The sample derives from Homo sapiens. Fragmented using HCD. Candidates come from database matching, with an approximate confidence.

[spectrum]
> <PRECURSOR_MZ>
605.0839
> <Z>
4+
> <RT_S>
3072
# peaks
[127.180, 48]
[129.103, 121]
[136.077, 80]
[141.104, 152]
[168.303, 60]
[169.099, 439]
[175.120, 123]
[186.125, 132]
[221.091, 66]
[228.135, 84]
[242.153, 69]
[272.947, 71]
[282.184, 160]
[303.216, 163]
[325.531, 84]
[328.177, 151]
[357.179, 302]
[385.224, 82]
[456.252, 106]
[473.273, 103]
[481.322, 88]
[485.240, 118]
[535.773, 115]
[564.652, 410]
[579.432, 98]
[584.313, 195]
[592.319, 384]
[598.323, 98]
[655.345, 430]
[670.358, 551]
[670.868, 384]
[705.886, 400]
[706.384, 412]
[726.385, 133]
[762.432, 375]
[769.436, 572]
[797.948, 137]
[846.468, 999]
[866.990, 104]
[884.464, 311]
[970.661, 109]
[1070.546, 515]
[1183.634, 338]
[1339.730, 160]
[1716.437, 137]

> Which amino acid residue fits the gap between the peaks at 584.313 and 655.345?
The spacing of 71.032 matches alanine (A), whose residue mass is 71.037.

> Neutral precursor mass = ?
The calculation (m/z − 1.00728) × 4 returns 2416.306 Da.

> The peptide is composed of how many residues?
22 residues.

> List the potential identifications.
  LQDVQAAPALAGVLWDHLSEKR | confident

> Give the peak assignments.
  846.47 y(15)^2
  769.44 y(6)
  670.36 y(11)^2
  1070.55 y(8)
  169.10 AP internal
  655.35 b(6)
  706.38 y(12)^2 iso1
  564.65 y(15)^3
  705.89 y(12)^2
  592.32 y(9)^2
  762.43 y(13)^2
  1183.63 y(9)
  884.46 y(7)
  357.18 b(3)
  584.31 b(5)
  303.22 y(2)
  1339.73 y(11)
  282.18 PAL internal
  141.10 AP-CO internal
  797.95 y(14)^2
  726.39 b(7)
  175.12 y(1)
  535.77 y(8)^2
  456.25 b(4)
  228.14 VQ internal
  385.22 y(6)^2
  242.15 b(2)

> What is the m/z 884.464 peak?
It is y(7) at m/z 884.464: the last 7 residues (DHLSEKR), charge 1+.